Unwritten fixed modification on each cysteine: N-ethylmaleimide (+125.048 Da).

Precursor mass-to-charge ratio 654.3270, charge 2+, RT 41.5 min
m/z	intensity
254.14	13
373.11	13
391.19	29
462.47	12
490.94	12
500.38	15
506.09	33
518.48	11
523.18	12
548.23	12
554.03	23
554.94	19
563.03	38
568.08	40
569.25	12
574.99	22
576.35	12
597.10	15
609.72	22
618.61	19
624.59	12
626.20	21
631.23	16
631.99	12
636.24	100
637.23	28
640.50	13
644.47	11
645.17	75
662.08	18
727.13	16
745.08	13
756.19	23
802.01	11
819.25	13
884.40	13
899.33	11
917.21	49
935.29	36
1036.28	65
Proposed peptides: {"ATVTGDTVGDPFK": "secure, 99%"}
Theoretical neutral mass: 1306.6405 Da; Explained intensity: 51%; Bonds covered: 8 of 12; Precursor neutral mass: 1306.639 Da
Explained peaks:
- 645.17: precursor-18^2+
- 1036.28: y10
- 917.21: b10
- 568.08: y11^2+
- 563.03: y5
- 935.29: y9
- 506.09: y4
- 391.19: y3
- 618.61: y12^2+
- 662.08: y6
- 727.13: b8-18
- 745.08: b8
- 254.14: b3-18
- 518.48: y10^2+
- 899.33: b10-18
- 802.01: b9

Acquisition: The protease used was trypsin. Mass spectrometer Orbitrap Fusion Lumos, fragmentation CID. Fragments were measured at unit resolution, so match them within 0.5 m/z.